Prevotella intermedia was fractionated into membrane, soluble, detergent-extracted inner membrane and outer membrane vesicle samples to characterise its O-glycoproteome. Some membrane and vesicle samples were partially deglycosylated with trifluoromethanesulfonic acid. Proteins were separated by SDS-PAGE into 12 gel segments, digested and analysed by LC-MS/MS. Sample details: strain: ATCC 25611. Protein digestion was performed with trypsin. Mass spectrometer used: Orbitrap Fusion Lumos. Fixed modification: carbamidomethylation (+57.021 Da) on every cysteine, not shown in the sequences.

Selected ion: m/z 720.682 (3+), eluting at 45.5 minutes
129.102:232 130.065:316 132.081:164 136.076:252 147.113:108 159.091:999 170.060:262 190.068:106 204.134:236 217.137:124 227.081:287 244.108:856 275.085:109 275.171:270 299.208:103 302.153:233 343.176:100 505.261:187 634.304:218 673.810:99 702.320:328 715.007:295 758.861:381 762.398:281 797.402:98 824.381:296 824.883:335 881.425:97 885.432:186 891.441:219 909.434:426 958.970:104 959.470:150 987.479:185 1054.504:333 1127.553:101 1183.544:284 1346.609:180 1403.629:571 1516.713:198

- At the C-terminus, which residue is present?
  K (lysine).

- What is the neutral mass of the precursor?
  Neutral mass = 3 × (m/z − 1.00728) = 2159.024 Da.

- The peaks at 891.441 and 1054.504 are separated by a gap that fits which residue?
  The match is tyrosine (Y): gap 163.063, residue mass 163.063.

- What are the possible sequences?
  WGVGLMLGYEYEKETEAGK, 99%

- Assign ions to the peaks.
  y1-H2O 129.102, immonium Y 136.076, y1 147.113, immonium W 159.091, y2 204.134, b2 244.108, y3 275.171, int. GLM 302.153, b3 343.176, y5 505.261, y6 634.304, y11++ 673.810, y12++ 702.320, p-NH3+++ 715.007, y13++ 758.861, y7 762.398, y14++ 824.381, y14++ M+1 824.883, y8 891.441, y16++ 909.434, y17++ 958.970, y17++ M+1 959.470, y18++ 987.479, y9 1054.504, y10 1183.544, y11 1346.609, y12 1403.629, y13 1516.713